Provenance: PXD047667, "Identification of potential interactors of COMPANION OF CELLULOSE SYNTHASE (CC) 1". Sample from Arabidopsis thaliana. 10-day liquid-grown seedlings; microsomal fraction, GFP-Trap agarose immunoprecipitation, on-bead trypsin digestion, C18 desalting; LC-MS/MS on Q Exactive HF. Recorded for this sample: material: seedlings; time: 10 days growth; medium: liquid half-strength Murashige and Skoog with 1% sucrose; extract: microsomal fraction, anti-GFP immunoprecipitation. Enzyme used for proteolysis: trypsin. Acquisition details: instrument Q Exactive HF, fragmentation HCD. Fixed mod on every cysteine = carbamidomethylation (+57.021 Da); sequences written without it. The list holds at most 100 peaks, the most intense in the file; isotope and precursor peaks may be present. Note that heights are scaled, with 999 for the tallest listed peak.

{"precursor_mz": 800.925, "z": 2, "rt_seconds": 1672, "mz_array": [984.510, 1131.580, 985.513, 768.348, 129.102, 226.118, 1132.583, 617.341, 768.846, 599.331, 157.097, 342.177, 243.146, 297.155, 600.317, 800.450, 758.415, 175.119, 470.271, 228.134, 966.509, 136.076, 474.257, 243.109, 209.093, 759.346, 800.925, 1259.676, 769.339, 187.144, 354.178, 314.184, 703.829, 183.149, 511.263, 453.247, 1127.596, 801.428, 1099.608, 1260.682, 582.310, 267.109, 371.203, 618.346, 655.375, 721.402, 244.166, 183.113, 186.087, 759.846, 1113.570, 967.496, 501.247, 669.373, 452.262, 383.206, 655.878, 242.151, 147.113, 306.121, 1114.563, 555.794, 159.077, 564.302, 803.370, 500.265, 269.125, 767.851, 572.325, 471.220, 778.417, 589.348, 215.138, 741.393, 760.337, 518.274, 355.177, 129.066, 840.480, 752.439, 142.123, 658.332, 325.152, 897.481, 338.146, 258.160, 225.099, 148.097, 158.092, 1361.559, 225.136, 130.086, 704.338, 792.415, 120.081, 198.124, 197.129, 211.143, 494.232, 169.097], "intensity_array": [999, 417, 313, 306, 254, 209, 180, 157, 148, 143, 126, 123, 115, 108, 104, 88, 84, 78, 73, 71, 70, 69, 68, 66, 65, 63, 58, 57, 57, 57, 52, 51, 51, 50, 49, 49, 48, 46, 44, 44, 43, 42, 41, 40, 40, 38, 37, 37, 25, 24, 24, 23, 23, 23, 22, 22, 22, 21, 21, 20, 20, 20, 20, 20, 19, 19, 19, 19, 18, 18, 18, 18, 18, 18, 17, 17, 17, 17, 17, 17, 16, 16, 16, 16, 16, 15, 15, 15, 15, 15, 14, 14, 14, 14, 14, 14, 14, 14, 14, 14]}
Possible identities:
  KNAWALYHELLDK, probability 60%
Neutral mass: 1599.835 Da
Fragment assignments:
984.510 b8
985.513 b8 isotope
129.102 y1-H2O
226.118 b2-NH3
243.146 b2
297.155 b3-NH3
136.076 imm Y
314.184 b3
147.113 y1
500.265 b4
225.136 b2-H2O
130.086 y1-NH3
792.415 p-NH3²⁺